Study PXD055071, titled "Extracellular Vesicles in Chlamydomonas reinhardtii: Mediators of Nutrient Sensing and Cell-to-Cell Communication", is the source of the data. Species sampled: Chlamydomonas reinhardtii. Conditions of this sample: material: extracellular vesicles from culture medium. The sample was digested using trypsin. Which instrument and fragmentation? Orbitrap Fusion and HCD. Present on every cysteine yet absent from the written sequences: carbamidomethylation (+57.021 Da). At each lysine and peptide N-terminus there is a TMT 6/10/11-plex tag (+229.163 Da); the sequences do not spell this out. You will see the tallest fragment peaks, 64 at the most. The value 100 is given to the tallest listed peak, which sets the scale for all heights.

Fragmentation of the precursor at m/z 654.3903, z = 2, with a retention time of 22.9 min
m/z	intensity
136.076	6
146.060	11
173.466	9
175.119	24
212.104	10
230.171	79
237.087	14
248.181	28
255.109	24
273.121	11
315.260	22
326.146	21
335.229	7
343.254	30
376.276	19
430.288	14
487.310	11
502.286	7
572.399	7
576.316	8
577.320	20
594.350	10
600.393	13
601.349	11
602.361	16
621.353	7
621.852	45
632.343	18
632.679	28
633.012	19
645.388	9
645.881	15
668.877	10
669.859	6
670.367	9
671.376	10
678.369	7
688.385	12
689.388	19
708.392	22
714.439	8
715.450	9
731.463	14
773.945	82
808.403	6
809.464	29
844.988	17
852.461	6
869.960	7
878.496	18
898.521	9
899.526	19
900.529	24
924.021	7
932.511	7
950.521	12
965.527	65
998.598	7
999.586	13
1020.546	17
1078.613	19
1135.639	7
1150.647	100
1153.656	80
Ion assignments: [(230.171, "intact tag"), (315.260, "a1"), (343.254, "b1"), (376.276, "y1"), (430.288, "b2"), (487.310, "b3"), (572.399, "a4"), (577.320, "y2-NH3"), (594.350, "y2"), (600.393, "b4"), (645.388, "p-H2O²⁺"), (645.881, "p-NH3²⁺"), (708.392, "y3"), (714.439, "b5"), (878.496, "y5"), (932.511, "b6"), (965.527, "y6")]
Plausible peptides:
- ISGINW[Dioxidation]K (prob. 0.90)
Mods: dioxidation on W6 | Monoisotopic mass: 1306.7651 Da | Precursor error: +0.7 ppm | Matched intensity: 29% | Precursor neutral mass: 1306.766 Da | Residues the ladder does not order: none